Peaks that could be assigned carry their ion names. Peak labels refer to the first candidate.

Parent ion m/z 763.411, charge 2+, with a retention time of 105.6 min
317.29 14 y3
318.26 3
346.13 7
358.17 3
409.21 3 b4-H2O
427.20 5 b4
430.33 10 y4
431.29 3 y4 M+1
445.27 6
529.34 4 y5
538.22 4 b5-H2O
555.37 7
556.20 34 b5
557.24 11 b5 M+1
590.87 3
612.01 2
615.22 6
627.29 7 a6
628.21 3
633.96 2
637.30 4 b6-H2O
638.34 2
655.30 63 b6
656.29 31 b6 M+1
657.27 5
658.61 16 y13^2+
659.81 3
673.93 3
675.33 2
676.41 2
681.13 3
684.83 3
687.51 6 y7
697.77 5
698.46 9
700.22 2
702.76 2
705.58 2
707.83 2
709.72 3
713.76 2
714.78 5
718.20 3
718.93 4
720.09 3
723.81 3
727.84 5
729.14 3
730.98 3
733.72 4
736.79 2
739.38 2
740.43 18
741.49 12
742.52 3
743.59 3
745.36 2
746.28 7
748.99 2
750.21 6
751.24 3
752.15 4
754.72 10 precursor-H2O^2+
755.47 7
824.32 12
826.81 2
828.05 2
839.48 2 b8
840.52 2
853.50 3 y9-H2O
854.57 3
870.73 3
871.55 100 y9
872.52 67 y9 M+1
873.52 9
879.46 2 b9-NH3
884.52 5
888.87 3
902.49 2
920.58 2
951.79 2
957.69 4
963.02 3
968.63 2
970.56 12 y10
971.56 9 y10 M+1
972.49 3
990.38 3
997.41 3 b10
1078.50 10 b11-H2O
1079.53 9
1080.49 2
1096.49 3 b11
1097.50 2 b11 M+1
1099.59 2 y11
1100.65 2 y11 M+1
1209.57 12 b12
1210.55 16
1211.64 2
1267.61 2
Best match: [-17.0265]-QVSEEVPSGTVIGKL
Match confidence: 0.99
Modifications: cyclisation to pyroglutamate on the N-terminus
Chemical formula: C67H112N16O24
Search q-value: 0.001
Protein's organism: Homo sapiens
Precursor neutral mass: 1524.807 Da
Residues the ladder does not order: Q1-V2, S3-E4, P7-S8, G9-T10, G13-L15

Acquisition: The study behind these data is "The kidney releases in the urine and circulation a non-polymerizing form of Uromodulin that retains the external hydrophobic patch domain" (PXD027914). The sample is from Homo sapiens. Sample details: method: Orbitrap Fusion Lumos, chymotrypsin digest, CID. Protease used: chymotrypsin. MS/MS fragmentation: CID. Expect fragment mass errors of up to 0.5 m/z.